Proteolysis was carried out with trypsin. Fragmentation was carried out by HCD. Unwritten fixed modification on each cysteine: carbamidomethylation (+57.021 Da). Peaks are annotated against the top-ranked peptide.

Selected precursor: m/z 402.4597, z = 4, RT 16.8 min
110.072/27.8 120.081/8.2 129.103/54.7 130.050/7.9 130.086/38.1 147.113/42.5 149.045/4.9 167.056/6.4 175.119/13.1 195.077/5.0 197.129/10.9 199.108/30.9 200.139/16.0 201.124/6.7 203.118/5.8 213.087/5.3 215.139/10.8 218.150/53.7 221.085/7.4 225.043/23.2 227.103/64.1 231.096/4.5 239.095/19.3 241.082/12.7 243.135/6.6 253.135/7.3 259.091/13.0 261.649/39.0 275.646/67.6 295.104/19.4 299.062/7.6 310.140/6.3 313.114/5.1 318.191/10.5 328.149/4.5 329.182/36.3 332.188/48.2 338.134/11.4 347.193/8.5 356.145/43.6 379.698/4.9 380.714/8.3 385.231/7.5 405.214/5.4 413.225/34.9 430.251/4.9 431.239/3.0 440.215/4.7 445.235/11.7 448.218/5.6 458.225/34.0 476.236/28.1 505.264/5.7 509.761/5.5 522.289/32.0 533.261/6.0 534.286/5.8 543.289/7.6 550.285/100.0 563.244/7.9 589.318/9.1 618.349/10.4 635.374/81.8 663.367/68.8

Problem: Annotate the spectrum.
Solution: 110.072 is H immonium, 129.103 is y1-H2O, 130.086 is y1-NH3, 147.113 is y1, 199.108 is PE-CO internal, 200.139 is y2-H2O, 201.124 is y2-NH3, 215.139 is EL-CO internal, 218.150 is y2, 227.103 is PE internal, 231.096 is EE-CO internal, 241.082 is EE-H2O internal, 243.135 is EL internal, 259.091 is EE internal, 275.646 is b5²⁺, 329.182 is y3-H2O, 332.188 is b6²⁺, 338.134 is PEE-H2O internal, 347.193 is y3, 356.145 is PEE internal, 380.714 is b7²⁺, 385.231 is a4, 413.225 is b4, 445.235 is b8²⁺, 458.225 is y4-H2O, 476.236 is y4, 509.761 is b9²⁺, 522.289 is a5, 533.261 is b5-NH3, 550.285 is b5, 589.318 is y5, 635.374 is a6, 663.367 is b6

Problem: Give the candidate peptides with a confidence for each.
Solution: RAGQHIPEELEEAK (prob. 99%)